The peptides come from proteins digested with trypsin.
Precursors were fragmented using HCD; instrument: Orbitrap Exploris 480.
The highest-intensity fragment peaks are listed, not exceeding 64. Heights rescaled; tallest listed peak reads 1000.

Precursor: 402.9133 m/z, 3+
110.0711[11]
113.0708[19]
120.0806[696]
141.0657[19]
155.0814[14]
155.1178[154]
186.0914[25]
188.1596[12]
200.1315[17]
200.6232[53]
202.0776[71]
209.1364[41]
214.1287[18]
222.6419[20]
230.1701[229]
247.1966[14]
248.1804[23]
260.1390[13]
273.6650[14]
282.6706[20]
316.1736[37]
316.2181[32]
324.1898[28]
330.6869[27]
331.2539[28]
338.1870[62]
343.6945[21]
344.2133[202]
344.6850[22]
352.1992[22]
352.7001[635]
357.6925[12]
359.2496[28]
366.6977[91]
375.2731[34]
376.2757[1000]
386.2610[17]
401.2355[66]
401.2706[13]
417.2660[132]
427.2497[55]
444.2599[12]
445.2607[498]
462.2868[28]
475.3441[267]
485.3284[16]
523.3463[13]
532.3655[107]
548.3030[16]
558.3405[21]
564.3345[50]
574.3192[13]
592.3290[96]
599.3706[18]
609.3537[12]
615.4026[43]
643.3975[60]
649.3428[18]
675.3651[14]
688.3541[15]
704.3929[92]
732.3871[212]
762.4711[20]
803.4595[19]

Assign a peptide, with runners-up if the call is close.
(+229.16)-NTFT(-18.01)GVK(+229.16)
Posterior probability: 0.90

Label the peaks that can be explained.
376.2757 = y1+, 120.0806 = immonium F, 445.2607 = b2+, 475.3441 = y2+, 230.1701 = intact tag, 732.3871 = b5+, 344.2133 = b1+, 417.2660 = a2+, 532.3655 = y3+, 592.3290 = b3+, 704.3929 = a5+, 427.2497 = b2-H2O+, 564.3345 = a3+, 615.4026 = y4+, 316.2181 = a1+, 359.2496 = y1-NH3+, 762.4711 = y5+, 141.0657 = int T(-18.01)G, 113.0708 = int T(-18.01)G-CO, 675.3651 = b4+, 574.3192 = b3-H2O+

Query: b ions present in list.
b1, b2, b3, b4 and b5.

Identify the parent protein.
SusC/RagA family TonB-linked outer membrane protein (EU348_04210, A0A411DJ50, Chryseobacterium indologenes), residues 479 to 485.